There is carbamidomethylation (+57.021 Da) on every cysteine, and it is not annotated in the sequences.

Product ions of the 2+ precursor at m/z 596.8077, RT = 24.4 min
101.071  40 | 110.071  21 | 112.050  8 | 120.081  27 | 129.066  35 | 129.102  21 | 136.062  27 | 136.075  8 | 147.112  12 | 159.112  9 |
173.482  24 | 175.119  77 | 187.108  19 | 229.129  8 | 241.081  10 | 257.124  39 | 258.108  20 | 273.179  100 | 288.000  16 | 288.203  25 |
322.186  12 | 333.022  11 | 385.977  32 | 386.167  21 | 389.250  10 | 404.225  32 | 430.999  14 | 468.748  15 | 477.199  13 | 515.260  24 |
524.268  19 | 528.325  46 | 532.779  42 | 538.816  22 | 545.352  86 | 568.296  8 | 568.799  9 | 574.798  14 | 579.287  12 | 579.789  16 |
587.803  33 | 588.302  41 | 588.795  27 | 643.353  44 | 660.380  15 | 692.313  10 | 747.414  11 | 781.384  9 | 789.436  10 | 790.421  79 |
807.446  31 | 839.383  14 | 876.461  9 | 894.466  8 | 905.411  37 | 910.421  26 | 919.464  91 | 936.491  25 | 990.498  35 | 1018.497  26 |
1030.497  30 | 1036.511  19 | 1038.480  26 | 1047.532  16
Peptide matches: {"GAQEFDTRIR": 0.99}
PTMs: none | Chemical formula: C50H81N17O17 | Calculated monoisotopic mass: 1191.5996 Da | Bond coverage: 8 of 9 | From protein: Alkaline shock response membrane anchor protein AmaP (amaP, T0DC60) | Position in protein: 105-114 | Organism: Alicyclobacillus acidoterrestris | Precursor neutral mass: 1191.601 Da | Residues the ladder does not order: T7-R8
Annotation: {"101.07": "a2+", "120.08": "immonium F", "129.07": "b2+", "175.12": "y1+", "229.13": "a3+", "257.12": "b3+", "258.11": "int QE", "288.20": "y2+", "386.17": "b4+", "404.23": "y6++", "468.75": "y7++", "524.27": "y8-NH3++", "528.33": "y4-NH3+", "532.78": "y8++", "545.35": "y4+", "568.30": "y9++", "568.80": "y9++ isotope", "587.80": "parent-H2O++", "588.30": "parent-H2O++ isotope", "643.35": "y5-NH3+", "660.38": "y5+", "789.44": "y6-H2O+", "790.42": "y6-NH3+", "807.45": "y6+", "905.41": "b8+", "919.46": "y7-NH3+", "936.49": "y7+", "990.50": "a9+", "1018.50": "b9+"}

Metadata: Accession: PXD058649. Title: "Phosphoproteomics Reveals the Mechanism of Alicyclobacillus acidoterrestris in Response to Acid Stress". The origin of the sample is Alicyclobacillus acidoterrestris. The digest was prepared with trypsin. Fragmentation was carried out by HCD, with Q Exactive HF as the instrument.